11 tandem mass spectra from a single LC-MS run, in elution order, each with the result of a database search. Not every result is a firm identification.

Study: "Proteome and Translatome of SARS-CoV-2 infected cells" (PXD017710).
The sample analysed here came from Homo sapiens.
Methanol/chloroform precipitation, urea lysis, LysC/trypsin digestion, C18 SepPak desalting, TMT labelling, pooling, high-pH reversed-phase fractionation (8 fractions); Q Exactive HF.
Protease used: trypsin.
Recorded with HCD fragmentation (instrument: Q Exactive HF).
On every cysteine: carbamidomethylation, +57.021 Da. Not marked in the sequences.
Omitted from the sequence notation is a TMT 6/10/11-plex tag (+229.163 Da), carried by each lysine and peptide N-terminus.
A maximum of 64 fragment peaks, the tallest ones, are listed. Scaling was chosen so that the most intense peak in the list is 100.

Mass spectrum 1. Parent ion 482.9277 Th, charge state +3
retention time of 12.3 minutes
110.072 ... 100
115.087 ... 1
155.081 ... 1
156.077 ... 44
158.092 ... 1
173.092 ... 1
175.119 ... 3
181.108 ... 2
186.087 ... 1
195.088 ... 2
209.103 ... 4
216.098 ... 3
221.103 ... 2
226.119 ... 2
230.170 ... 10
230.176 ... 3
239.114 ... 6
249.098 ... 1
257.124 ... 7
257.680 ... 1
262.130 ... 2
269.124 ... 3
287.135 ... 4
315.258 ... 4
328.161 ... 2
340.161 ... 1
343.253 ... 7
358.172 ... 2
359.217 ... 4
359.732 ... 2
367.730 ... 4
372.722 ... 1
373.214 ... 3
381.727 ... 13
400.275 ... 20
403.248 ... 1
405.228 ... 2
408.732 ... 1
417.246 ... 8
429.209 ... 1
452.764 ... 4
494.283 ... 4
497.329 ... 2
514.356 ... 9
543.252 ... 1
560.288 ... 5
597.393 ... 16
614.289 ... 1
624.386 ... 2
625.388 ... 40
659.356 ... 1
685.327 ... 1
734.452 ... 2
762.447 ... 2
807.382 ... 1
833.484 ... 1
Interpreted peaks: {"156.077": "y1", "257.124": "y2", "328.161": "y3", "543.252": "y5", "614.289": "y6", "685.327": "y7", "343.253": "b1", "400.275": "b2", "497.329": "b3", "625.388": "b4", "762.447": "b5", "381.727": "b5(2+)", "833.484": "b6", "417.246": "b6(2+)", "452.764": "b7(2+)", "239.114": "y2-H2O", "372.722": "b5-H2O(2+)", "373.214": "b5-NH3(2+)", "408.732": "b6-NH3(2+)", "494.283": "b8-H2O(2+)", "315.258": "a1", "597.393": "a4", "734.452": "a5", "155.081": "internal GP", "158.092": "internal NA-CO", "173.092": "internal AT", "181.108": "internal HA-CO", "186.087": "internal NA", "209.103": "internal HA", "216.098": "internal TN", "226.119": "internal PQ", "269.124": "internal ATN-H2O", "287.135": "internal ATN", "358.172": "internal AATN", "110.072": "imm H", "230.170": "whole tag"}
Assignment: IGPQHAATNATH
Conf.: 99%
Other contenders: none
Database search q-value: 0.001

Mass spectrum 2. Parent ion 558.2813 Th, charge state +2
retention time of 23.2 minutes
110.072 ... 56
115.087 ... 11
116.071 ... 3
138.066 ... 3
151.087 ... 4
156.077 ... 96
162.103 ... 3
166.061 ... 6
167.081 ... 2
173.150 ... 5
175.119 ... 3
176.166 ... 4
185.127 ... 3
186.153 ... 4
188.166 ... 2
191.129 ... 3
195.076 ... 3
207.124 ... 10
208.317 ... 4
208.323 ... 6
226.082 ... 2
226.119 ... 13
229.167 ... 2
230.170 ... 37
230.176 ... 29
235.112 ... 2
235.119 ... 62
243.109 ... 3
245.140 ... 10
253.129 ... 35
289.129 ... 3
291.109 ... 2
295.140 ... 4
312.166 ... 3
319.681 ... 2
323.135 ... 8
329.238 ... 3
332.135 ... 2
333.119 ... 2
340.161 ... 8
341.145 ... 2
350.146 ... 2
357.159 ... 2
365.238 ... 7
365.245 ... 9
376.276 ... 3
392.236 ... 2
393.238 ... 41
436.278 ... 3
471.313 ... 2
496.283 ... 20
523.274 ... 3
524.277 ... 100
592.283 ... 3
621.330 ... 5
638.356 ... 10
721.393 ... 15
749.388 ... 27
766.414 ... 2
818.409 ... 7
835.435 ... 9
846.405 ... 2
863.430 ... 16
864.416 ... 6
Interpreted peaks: {"156.077": "y1", "253.129": "y2", "592.283": "y5", "393.238": "b1", "524.277": "b2", "621.330": "b3", "749.388": "b4", "863.430": "b5", "138.066": "y1-H2O", "235.119": "y2-H2O", "350.146": "y3-NH3", "846.405": "b5-NH3", "365.238": "a1", "496.283": "a2", "721.393": "a4", "835.435": "a5", "226.119": "internal PQ", "243.109": "internal QN", "340.161": "internal PQN", "357.159": "internal MPQ", "110.072": "imm H", "230.170": "whole tag"}
Assignment: YMPQNPH
Conf.: 99%
Other contenders: none
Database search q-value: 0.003

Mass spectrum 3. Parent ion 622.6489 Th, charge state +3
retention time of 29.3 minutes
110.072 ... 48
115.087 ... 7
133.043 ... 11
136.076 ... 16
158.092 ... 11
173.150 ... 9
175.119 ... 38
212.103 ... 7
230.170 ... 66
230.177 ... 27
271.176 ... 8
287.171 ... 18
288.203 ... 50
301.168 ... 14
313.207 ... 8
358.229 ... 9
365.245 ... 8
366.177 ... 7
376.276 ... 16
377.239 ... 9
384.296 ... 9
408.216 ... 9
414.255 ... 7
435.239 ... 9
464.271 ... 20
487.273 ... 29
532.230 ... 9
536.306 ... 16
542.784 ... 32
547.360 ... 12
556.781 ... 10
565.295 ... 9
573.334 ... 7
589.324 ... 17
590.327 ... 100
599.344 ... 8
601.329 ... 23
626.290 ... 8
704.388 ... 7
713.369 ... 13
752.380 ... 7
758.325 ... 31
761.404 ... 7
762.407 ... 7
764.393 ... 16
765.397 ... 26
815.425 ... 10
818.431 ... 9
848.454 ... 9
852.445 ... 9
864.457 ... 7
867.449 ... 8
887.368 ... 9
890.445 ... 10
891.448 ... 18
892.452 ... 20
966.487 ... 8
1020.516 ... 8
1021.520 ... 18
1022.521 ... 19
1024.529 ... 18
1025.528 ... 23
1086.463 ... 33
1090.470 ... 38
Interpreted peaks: {"376.276": "y1", "536.306": "y2", "752.380": "y4", "377.239": "b1", "464.271": "b2", "601.329": "b3", "301.168": "b3(2+)", "815.425": "b5", "408.216": "b5(2+)", "573.334": "a3", "110.072": "imm H", "133.043": "imm C(cam)", "230.170": "whole tag"}
Assignment: FSHVDSPNSECK selected as M+1
Conf.: 85%
Other contenders: none
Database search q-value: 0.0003

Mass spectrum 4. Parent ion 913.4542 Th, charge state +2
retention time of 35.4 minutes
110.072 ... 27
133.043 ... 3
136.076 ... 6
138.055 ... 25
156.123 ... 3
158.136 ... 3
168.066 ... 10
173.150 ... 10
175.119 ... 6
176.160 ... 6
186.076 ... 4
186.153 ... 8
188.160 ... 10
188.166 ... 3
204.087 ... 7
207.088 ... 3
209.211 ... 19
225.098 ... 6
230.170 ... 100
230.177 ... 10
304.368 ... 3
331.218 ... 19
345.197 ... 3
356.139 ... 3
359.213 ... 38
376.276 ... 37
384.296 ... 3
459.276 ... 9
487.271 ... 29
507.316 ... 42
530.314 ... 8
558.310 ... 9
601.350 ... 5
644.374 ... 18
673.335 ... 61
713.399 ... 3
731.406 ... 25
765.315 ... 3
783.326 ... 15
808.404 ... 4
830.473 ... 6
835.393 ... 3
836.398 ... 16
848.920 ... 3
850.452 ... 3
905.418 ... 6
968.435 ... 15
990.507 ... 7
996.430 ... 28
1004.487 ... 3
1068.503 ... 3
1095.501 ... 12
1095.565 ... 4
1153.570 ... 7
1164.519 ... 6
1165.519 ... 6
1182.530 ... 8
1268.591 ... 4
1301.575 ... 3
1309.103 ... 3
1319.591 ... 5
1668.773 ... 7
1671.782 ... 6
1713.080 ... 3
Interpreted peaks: {"376.276": "y1", "507.316": "y2", "644.374": "y3", "731.406": "y4", "830.473": "y5", "990.507": "y6", "1153.570": "y7", "1268.591": "y8", "359.213": "b1", "487.271": "b2", "558.310": "b3", "673.335": "b4", "836.398": "b5", "996.430": "b6", "1095.501": "b7", "1182.530": "b8", "1319.591": "b9", "713.399": "y4-H2O", "1164.519": "b8-H2O", "1301.575": "b9-H2O", "331.218": "a1", "459.276": "a2", "530.314": "a3", "808.404": "a5", "968.435": "a6", "207.088": "internal SH-H2O", "225.098": "internal SH", "356.139": "internal SHM", "110.072": "imm H", "133.043": "imm C(cam)", "136.076": "imm Y", "230.170": "whole tag", "1165.519": "b8-H2O isotope"}
Assignment: EQADYCVSHMK
Conf.: 99%
Other contenders: none
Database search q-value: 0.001

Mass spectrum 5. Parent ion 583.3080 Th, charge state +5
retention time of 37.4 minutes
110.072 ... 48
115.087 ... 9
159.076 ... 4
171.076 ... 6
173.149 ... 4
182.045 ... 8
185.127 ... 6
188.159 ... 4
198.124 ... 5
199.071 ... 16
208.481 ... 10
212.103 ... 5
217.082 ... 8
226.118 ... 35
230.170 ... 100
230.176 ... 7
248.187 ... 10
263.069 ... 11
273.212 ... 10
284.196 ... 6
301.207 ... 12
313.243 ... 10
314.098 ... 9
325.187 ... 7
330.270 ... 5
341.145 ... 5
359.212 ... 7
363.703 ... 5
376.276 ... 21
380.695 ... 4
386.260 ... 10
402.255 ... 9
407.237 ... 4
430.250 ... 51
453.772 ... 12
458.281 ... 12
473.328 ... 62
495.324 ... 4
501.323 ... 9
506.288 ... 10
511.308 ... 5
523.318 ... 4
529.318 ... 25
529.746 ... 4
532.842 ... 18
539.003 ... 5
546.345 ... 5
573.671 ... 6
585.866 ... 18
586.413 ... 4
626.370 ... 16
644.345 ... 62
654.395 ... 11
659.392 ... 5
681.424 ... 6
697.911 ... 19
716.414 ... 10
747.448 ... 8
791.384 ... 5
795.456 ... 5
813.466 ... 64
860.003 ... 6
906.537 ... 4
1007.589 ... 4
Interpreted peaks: {"376.276": "y1", "473.328": "y2", "659.392": "y4", "716.414": "y5", "813.466": "y6", "407.237": "y6(2+)", "585.866": "y7(2+)", "654.395": "y8(2+)", "697.911": "y9(2+)", "747.448": "y10(2+)", "860.003": "y12(2+)", "573.671": "y12(3+)", "301.207": "b1", "430.250": "b2", "529.318": "b3", "644.345": "b4", "791.384": "b5", "795.456": "y6-H2O", "511.308": "b3-H2O", "273.212": "a1", "402.255": "a2", "501.323": "a3", "198.124": "internal PQ-CO", "199.071": "internal DT-H2O", "212.103": "internal PGG", "217.082": "internal DT", "226.118": "internal PQ", "263.069": "internal DM(ox)", "325.187": "internal PQV", "341.145": "internal PGGE", "495.324": "internal HK", "681.424": "internal VSHK", "906.537": "internal PQVSHK", "110.072": "imm H", "230.170": "whole tag"}
Assignment: AEVDM(ox)DTDAPQVSHKPGGEPK selected as M+1
Conf.: 99%
Other contenders: none
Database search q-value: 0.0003

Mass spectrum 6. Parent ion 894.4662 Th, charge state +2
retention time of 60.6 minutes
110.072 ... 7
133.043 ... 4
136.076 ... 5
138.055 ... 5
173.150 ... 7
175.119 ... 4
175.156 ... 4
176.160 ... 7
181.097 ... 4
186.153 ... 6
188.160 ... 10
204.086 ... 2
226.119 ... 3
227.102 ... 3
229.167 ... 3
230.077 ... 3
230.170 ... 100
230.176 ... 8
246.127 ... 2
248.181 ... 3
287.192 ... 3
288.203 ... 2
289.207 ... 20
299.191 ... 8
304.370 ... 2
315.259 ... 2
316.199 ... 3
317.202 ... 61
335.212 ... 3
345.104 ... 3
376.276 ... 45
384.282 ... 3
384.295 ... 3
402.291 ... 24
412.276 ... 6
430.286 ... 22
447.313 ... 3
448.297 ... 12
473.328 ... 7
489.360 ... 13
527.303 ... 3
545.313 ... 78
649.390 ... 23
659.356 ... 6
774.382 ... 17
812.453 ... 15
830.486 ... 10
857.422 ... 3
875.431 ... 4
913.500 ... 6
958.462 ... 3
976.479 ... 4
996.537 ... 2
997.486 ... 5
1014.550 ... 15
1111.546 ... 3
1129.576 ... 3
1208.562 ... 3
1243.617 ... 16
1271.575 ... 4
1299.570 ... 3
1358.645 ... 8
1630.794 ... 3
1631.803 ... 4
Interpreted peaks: {"376.276": "y1", "489.360": "y2", "649.390": "y3", "812.453": "y4", "913.500": "y5", "1014.550": "y6", "1129.576": "y7", "1243.617": "y8", "1358.645": "y9", "317.202": "b1", "430.286": "b2", "545.313": "b3", "659.356": "b4", "774.382": "b5", "875.431": "b6", "976.479": "b7", "1299.570": "b9", "996.537": "y6-H2O", "412.276": "b2-H2O", "527.303": "b3-H2O", "857.422": "b6-H2O", "958.462": "b7-H2O", "289.207": "a1", "402.291": "a2", "1271.575": "a9", "230.077": "internal N(deam)N", "345.104": "internal N(deam)ND", "133.043": "imm C(cam)", "136.076": "imm Y", "230.170": "whole tag"}
Assignment: SIN(deam)NDTTYCIK
Conf.: 99%
Other contenders: none
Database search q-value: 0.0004

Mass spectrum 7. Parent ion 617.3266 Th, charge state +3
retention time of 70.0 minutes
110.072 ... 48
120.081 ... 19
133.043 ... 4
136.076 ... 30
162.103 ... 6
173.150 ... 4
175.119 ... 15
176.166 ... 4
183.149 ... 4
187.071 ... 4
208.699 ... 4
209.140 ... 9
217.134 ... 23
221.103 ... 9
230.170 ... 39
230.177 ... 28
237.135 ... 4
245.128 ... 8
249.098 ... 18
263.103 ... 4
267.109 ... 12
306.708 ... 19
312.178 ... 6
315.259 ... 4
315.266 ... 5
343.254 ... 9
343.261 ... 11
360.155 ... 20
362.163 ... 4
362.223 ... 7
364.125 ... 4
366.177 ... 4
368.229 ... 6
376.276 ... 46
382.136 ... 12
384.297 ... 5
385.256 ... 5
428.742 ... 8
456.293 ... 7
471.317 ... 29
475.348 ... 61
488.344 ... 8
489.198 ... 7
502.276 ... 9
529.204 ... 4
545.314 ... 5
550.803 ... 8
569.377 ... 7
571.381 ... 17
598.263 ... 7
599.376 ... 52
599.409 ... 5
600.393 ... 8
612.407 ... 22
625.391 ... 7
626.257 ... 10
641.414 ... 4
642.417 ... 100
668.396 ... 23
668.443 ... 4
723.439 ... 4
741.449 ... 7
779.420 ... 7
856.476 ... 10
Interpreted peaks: {"175.119": "y1", "385.256": "y3", "456.293": "y4", "569.377": "y5", "668.443": "y6", "368.229": "y3-NH3", "230.170": "whole tag"}
Assignment: SSM(ox)DGAGAEEVLAPLR selected as M+2
Conf.: 40%
Other contenders: none

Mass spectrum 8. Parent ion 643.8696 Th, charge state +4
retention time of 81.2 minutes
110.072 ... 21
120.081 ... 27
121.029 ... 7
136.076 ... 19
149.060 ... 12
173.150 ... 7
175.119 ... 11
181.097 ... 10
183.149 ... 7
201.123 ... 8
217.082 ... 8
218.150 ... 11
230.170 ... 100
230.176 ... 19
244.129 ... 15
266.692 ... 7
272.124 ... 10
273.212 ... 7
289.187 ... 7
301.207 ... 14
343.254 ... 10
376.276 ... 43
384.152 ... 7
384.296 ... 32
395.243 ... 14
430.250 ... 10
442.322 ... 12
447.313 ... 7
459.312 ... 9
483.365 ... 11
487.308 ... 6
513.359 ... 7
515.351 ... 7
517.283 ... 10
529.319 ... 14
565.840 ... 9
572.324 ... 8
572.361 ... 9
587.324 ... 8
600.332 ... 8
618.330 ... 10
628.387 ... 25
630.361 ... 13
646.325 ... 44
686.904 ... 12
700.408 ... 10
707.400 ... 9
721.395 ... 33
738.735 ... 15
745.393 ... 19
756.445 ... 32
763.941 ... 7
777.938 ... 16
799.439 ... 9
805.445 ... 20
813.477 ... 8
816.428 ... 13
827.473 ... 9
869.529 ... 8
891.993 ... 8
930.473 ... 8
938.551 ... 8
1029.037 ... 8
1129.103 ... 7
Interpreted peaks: {"376.276": "y1", "266.692": "y2(2+)", "395.243": "y4(2+)", "565.840": "y7(2+)", "630.361": "y8(2+)", "686.904": "y9(2+)", "301.207": "b1", "430.250": "b2", "517.283": "b3", "646.325": "b4", "745.393": "b5", "816.428": "b6", "930.473": "b7", "600.332": "b9(2+)", "721.395": "b11(2+)", "777.938": "b12(2+)", "827.473": "b13(2+)", "891.993": "b14(2+)", "515.351": "y2-NH3", "756.445": "y10-NH3(2+)", "273.212": "a1", "618.330": "a4", "230.170": "whole tag"}
Assignment: AESEVANLRLELVEQERK selected as M+1
Conf.: 99%
Other contenders: none
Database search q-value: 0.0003

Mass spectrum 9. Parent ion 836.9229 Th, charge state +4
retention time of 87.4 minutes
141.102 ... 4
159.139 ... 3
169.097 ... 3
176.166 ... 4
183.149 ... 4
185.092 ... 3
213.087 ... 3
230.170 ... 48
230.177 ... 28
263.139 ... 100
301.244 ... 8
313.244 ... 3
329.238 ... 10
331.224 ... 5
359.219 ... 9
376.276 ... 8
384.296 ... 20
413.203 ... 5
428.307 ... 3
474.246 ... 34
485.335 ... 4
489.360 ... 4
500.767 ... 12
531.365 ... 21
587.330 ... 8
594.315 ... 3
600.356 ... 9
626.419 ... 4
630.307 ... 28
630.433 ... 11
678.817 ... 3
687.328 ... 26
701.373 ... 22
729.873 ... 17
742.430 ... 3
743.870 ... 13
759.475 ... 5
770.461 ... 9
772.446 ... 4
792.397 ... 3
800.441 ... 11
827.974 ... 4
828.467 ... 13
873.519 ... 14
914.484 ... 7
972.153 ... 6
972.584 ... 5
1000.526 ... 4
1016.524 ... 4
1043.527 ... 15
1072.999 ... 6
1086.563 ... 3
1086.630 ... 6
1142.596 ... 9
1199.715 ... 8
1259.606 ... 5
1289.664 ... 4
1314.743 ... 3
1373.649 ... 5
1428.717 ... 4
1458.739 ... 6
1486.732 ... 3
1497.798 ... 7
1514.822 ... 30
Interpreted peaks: {"263.139": "y2", "1043.527": "y19(2+)", "329.238": "b1", "428.307": "b2", "600.356": "b4", "1000.526": "b7", "500.767": "b7(2+)", "1259.606": "b10", "630.307": "b10(2+)", "1373.649": "b11", "687.328": "b11(2+)", "1486.732": "b12", "743.870": "b12(2+)", "792.397": "b13(2+)", "1072.999": "b20(2+)", "972.153": "b25(3+)", "678.817": "b11-NH3(2+)", "301.244": "a1", "1458.739": "a12", "413.203": "internal PLSD", "230.170": "whole tag"}
Assignment: VVGDREN(deam)GSDNLPSSAGSGDKPLSDPAPF
Conf.: 40%
Other contenders: none

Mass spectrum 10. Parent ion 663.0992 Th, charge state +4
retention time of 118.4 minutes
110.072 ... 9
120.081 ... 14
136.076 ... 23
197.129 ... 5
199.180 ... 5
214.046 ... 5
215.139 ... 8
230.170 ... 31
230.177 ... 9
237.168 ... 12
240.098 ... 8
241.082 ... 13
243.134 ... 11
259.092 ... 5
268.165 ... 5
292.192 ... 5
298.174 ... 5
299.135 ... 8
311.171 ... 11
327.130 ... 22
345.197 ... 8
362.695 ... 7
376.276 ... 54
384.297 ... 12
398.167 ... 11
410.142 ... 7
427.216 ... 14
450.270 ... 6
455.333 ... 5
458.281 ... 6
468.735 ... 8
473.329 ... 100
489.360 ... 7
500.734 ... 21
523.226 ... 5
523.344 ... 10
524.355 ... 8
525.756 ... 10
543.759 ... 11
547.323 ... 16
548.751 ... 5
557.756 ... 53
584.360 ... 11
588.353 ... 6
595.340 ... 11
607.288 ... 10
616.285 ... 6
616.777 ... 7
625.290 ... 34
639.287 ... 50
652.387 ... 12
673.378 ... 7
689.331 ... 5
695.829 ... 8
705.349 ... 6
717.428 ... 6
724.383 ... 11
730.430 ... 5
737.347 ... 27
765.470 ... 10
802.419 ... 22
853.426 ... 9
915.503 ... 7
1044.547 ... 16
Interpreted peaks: {"376.276": "y1", "473.329": "y2", "237.168": "y2(2+)", "730.430": "y4", "345.197": "b1", "458.281": "b2", "595.340": "b3", "298.174": "b3(2+)", "724.383": "b4", "362.695": "b4(2+)", "853.426": "b5", "427.216": "b5(2+)", "500.734": "b6(2+)", "557.756": "b7(2+)", "639.287": "b8(2+)", "695.829": "b9(2+)", "584.360": "y3-NH3", "548.751": "b7-H2O(2+)", "737.347": "b10-H2O(2+)", "197.129": "internal IT-H2O", "215.139": "internal IT", "241.082": "internal EE-H2O", "243.134": "internal IE", "259.092": "internal EE", "110.072": "imm H", "136.076": "imm Y", "230.170": "whole tag"}
Assignment: DLHEEM(ox)NYITAIIEEQPK selected as M+2
Conf.: 99%
Other contenders: none
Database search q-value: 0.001

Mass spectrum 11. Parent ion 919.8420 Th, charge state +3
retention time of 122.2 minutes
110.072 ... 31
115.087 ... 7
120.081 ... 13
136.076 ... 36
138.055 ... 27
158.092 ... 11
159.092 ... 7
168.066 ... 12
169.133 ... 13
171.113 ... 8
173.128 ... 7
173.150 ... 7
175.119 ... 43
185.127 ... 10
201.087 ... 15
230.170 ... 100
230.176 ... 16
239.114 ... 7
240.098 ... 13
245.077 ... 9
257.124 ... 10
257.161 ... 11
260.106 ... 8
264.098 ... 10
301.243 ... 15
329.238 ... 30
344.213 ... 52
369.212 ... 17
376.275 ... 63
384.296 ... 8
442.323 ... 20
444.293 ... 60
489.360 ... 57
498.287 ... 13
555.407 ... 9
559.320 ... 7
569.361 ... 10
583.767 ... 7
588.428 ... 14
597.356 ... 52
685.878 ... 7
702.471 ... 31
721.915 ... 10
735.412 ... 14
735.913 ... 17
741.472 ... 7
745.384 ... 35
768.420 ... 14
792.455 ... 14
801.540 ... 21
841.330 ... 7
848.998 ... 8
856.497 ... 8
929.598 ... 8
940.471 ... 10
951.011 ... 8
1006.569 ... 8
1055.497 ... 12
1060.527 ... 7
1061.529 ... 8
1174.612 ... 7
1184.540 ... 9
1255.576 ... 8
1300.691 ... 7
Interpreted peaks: {"175.119": "y1", "444.293": "y4", "559.320": "y5", "745.384": "y7", "1060.527": "y10", "329.238": "b1", "442.323": "b2", "555.407": "b3", "741.472": "b5", "856.497": "b6", "685.878": "b11(2+)", "735.412": "b12(2+)", "158.092": "y1-NH3", "257.161": "y2-NH3", "498.287": "b7-NH3(2+)", "301.243": "a1", "230.170": "whole tag", "735.913": "b12(2+) isotope", "1061.529": "y10 isotope"}
Assignment: VILGEDREATGVLLSIDGEDGIVR selected as M+2
Conf.: 99%
Other contenders: none
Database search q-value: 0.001